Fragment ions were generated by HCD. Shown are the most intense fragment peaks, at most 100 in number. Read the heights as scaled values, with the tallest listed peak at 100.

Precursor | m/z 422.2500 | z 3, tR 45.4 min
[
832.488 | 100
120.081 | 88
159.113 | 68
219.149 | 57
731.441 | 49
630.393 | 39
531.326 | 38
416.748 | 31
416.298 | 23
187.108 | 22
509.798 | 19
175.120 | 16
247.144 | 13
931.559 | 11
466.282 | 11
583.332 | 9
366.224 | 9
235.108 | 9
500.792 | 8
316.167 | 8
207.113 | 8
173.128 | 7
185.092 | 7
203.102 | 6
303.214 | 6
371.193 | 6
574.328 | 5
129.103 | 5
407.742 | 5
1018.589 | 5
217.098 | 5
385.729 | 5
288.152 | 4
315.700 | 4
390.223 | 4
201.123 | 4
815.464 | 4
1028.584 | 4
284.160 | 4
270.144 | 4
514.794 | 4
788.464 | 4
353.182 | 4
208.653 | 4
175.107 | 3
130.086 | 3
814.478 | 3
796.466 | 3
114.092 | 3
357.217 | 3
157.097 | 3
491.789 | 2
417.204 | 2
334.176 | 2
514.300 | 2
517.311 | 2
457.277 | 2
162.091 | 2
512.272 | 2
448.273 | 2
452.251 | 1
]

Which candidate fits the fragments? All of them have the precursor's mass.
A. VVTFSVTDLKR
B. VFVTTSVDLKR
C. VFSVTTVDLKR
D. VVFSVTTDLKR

It is C, VFSVTTVDLKR. Ion types: b and y; matched: 8 for A, 11 for B, 18 for C and 8 for D.

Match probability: 90%
Peak annotations: 120.08 is immonium F, 159.11 is internal-SV-CO, 173.13 is internal-VT-CO, 175.11 is internal-TT-CO, 175.12 is y(1), 185.09 is internal-TT-H2O, 187.11 is internal-SV, 201.12 is internal-VT, 203.10 is internal-TT, 207.11 is internal-FS-CO, 208.65 is y(3)(2+), 217.10 is internal-FS-H2O, 219.15 is a(2), 235.11 is internal-FS, 247.14 is b(2), 303.21 is y(2), 315.70 is y(5)(2+), 316.17 is b(3)-H2O, 334.18 is b(3), 357.22 is y(6)-H2O(2+), 366.22 is y(6)(2+), 407.74 is y(7)-H2O(2+), 416.30 is y(3), 416.75 is y(7)(2+), 457.28 is y(8)-H2O(2+), 466.28 is y(8)(2+), 500.79 is y(9)-H2O(2+), 509.80 is y(9)(2+), 514.30 is y(4)-NH3, 531.33 is y(4), 574.33 is y(10)-H2O(2+), 583.33 is y(10)(2+), 630.39 is y(5), 731.44 is y(6), 814.48 is y(7)-H2O, 815.46 is y(7)-NH3, 832.49 is y(7), 931.56 is y(8), 1018.59 is y(9)